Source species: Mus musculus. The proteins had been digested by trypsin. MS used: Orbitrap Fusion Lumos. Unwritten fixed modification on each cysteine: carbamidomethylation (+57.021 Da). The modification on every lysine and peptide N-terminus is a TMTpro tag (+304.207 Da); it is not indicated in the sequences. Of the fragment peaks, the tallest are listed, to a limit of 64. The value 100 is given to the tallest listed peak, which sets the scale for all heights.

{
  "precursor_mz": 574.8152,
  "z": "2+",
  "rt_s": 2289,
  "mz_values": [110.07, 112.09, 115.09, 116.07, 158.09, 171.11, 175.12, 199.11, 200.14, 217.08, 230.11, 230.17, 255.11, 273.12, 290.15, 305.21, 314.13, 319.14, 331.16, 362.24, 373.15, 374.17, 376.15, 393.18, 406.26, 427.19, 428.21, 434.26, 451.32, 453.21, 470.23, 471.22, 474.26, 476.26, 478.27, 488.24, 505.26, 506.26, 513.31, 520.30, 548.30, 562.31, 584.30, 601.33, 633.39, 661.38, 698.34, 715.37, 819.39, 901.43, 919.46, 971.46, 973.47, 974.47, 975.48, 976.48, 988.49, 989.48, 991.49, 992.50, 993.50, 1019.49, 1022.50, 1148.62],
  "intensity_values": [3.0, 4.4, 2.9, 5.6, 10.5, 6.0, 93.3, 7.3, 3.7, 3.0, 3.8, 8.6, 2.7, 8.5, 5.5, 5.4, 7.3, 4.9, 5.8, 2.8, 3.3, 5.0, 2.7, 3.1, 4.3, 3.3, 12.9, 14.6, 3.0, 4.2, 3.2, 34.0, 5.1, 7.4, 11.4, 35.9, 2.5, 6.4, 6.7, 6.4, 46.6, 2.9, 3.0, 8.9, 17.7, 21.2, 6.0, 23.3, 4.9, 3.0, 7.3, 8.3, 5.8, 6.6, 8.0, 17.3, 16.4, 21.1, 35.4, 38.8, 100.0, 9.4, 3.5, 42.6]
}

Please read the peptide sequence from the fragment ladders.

Precursor neutral mass is 1147.616 Da (m/z 574.8152, charge state 2+).

y ladder, read from the C-terminal end, beginning with water plus a proton (19.018):
y1 175.12: +156.10 = R
y2 290.15: +115.03 = D
y4 488.24: +198.09 = a mass that would fit P + T
y5 601.33: +113.09 = L/I
y6 715.37: +114.04 = N
Delta (MH+ - last y): 433.25 = E with the terminal +304.21

We read the b series from the N-terminus, starting from a proton (1.007):
b1 434.26: +433.25 = E with the terminal +304.21
b2 548.30: +114.04 = N
b3 661.38: +113.08 = L/I

Sequence with mass gaps: ENL{198.09}DR. Read L as L or I.

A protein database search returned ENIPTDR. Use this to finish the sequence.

Gap 198.09 -> PT (198.100)
The whole peptide comes to 1147.616 Da, against 1147.616 measured.

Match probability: 0.99
Ions assigned: 175.12 y1, 290.15 y2, 488.24 y4, 601.33 y5, 715.37 y6, 434.26 b1, 548.30 b2, 661.38 b3, 158.09 y1-NH3, 273.12 y2-NH3, 374.17 y3-NH3, 470.23 y4-H2O, 471.22 y4-NH3, 584.30 y5-NH3, 698.34 y6-NH3, 406.26 a1, 520.30 a2, 633.39 a3, 1148.62 precursor, 171.11 int(PT-CO), 199.11 int(PT), 217.08 int(TD), 314.13 int(PTD), 112.09 imm(R-NH3), 305.21 cleaved tag